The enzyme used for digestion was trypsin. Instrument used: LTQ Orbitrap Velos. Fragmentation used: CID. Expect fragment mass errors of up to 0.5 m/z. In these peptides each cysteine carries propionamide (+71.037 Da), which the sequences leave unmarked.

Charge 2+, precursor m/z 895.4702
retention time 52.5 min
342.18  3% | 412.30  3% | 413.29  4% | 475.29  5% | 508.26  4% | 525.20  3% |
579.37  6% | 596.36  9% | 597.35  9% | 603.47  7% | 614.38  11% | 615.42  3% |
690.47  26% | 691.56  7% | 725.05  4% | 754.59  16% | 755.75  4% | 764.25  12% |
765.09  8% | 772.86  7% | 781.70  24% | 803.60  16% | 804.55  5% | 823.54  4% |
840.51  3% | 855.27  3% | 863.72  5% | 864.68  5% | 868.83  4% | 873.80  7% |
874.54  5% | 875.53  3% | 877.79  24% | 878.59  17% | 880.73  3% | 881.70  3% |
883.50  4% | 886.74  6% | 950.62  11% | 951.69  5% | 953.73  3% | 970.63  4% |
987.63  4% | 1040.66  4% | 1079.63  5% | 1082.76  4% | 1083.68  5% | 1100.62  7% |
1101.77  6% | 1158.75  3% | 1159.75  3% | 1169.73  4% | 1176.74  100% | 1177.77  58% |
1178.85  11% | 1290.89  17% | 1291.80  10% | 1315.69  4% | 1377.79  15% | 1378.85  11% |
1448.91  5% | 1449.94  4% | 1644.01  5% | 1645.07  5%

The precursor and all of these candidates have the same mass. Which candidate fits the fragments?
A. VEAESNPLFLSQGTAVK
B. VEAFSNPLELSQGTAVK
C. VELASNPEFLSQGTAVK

Answer: C, VELASNPEFLSQGTAVK.

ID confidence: 99%
Labelled peaks:
342.18	b3
413.29	b4
475.29	y5
596.36	b6-H2O
597.35	b6-NH3
603.47	y6
614.38	b6
615.42	b6 iso1
690.47	y7
691.56	y7 iso1
725.05	y14 2+
781.70	y15 2+
803.60	y8
804.55	y8 iso1
823.54	b8-NH3
840.51	b8
886.74	parent-H2O 2+
950.62	y9
951.69	y9 iso1
970.63	b9-NH3
987.63	b9
1079.63	y10
1082.76	b10-H2O
1083.68	b10-NH3
1100.62	b10
1101.77	b10 iso1
1158.75	y11-H2O
1169.73	b11-H2O
1176.74	y11
1177.77	y11 iso1
1290.89	y12
1291.80	y12 iso1
1315.69	b12
1377.79	y13
1378.85	y13 iso1
1448.91	y14
1449.94	y14 iso1
1644.01	b16
1645.07	b16 iso1